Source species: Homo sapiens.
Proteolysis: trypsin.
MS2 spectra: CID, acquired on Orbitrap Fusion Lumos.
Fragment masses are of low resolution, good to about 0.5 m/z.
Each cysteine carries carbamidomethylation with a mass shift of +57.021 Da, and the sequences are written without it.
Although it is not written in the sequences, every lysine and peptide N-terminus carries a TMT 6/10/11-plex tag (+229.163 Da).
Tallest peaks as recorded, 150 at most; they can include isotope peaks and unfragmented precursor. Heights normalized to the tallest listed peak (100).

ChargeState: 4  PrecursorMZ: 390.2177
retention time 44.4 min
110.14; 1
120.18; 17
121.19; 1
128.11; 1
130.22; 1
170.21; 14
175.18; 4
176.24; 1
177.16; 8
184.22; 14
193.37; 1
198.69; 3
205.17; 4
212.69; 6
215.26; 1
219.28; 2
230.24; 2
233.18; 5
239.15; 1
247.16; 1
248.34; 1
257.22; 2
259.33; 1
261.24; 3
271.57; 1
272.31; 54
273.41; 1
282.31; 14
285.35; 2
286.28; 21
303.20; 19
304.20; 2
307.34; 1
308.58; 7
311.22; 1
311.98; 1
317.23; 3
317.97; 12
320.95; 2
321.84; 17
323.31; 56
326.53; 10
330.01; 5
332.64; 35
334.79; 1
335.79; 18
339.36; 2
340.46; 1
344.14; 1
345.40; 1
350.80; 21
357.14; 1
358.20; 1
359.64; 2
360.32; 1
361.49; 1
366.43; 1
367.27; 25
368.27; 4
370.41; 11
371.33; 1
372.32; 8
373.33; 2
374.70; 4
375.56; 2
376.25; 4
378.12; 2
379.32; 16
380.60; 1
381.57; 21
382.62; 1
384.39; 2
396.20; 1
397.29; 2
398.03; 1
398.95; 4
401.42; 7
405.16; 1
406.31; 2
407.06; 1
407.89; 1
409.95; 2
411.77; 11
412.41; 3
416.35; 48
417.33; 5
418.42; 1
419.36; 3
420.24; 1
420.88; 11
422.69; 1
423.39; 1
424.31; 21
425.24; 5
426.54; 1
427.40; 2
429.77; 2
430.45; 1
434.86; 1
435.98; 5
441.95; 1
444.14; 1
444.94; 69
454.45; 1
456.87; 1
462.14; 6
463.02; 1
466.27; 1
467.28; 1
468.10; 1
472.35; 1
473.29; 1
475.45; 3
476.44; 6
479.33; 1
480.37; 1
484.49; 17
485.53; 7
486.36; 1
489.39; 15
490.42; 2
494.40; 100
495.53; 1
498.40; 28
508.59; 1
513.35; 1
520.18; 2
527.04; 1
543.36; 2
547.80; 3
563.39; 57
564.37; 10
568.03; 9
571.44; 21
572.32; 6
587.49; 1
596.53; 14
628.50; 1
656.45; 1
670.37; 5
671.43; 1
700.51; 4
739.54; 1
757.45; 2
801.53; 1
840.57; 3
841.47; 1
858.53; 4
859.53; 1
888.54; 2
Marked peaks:
| m/z | ion |
|---|---|
| 175.18 | y1+ +R |
| 303.20 | y2+ +Q |
| 416.35 | y3+ +L |
| 563.39 | y4+ +F |
| 282.31 | y4++ |
| 700.51 | y5+ +H |
| 350.80 | y5++ |
| 401.42 | y6++ +T |
| 444.94 | y7++ +S |
| 494.40 | y8++ +V |
| 568.03 | y9++ +F |
| 596.53 | y10++ +G |
| 367.27 | b1+ +H |
| 184.22 | b1++ |
| 424.31 | b2+ +G |
| 212.69 | b2++ |
| 571.44 | b3+ +F |
| 670.37 | b4+ +V |
| 335.79 | b4++ |
| 858.53 | b6+ +ST |
| 498.40 | b7++ +H |
| 332.64 | b7+++ |
| 370.41 | b5-H2O++ |
| 420.88 | b6-H2O++ |
| 489.39 | b7-H2O++ |
| 339.36 | a1+ |
| 286.28 | b3++ or y2-NH3+ |
| 379.32 | b5++ or y9+++ |
| 120.18 | imm F |
| 368.27 | b1+ isotope |
| 417.33 | y3+ isotope |
| 425.24 | b2+ isotope |
| 564.37 | y4+ isotope |
| 572.32 | b3+ isotope |
| 671.43 | b4+ isotope |
| 859.53 | b6+ isotope |
Likeliest peptide: HGFVSTHFLQR
Estimated confidence: 0.99
Other candidates: none in contention
Chemical formula: C69[13C]4H109N20[15N]O17; Calculated monoisotopic mass: 1556.8415 Da; Precursor mass error: +0.1 ppm; Explained intensity: 62%; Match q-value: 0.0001; Taxon: Homo sapiens; Observed mass: 1556.842 Da; Residues whose order the peaks leave open: none